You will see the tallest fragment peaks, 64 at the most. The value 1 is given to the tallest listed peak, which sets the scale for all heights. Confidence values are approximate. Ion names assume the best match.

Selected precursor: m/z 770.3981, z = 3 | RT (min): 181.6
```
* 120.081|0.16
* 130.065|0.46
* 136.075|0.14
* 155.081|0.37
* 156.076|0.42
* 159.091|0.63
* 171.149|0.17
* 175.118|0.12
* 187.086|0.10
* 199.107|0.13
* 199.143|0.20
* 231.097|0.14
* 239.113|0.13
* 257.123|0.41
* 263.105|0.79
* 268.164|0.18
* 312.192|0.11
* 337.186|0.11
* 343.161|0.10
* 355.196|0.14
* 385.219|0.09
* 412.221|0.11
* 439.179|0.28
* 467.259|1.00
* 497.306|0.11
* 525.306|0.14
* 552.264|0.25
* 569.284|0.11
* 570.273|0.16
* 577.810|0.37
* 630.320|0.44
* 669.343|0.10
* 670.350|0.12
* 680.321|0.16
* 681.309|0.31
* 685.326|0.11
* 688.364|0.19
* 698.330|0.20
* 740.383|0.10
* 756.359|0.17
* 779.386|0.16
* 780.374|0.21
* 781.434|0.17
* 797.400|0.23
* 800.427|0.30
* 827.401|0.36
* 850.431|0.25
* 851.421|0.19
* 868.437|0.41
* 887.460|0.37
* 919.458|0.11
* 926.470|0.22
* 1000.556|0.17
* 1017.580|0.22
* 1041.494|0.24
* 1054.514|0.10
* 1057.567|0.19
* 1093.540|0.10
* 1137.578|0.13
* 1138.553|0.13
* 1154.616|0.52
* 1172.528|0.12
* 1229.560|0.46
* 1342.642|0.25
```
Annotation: [(156.08, "y1 +H"), (257.12, "y2 +T"), (467.26, "y4 +PL"), (630.32, "y5 +Y"), (800.43, "y7 +GI"), (887.46, "y8 +S"), (1057.57, "y10 +GL"), (1154.62, "y11 +P"), (577.81, "y11++"), (569.28, "b5"), (698.33, "b6 +E"), (797.40, "b7 +V"), (868.44, "b8 +A"), (1054.51, "b9 +W"), (239.11, "y2-H2O"), (439.18, "b4-NH3"), (552.26, "b5-NH3"), (680.32, "b6-H2O"), (681.31, "b6-NH3"), (779.39, "b7-H2O"), (780.37, "b7-NH3"), (850.43, "b8-H2O"), (155.08, "PG internal"), (199.11, "PT internal"), (231.10, "TE internal"), (268.16, "PGL internal"), (312.19, "PLT internal"), (355.20, "PGLS internal"), (570.27, "PTELE internal"), (669.34, "PTELEV internal"), (136.08, "immonium Y"), (159.09, "immonium W")]
Possible sequences:
  QPTELEVAWTPGLSGIYPLTH | very high, 99%
Calculated mass: 2308.1739 Da; Mass error: -0.6 ppm; Cleavages seen: 13 of 20; From protein: Tyrosine-protein kinase receptor UFO (AXL, P30530); Protein positions: 237-257; Precursor neutral mass: 2308.172 Da; Residues whose order the peaks leave open: Q1-L5, G12-L13, G15-I16, P18-L19

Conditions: Origin (species): Homo sapiens. Experimental condition: material: conditioned medium (secretome); treatment: normoxia (21% oxygen); time: 24 h; medium: serum-free DMEM; method: SILAC (heavy R10/K8 and light R0/K0, mixed 1:1); silac mix: bone tropic heavy, parental light. Fragmentation = HCD.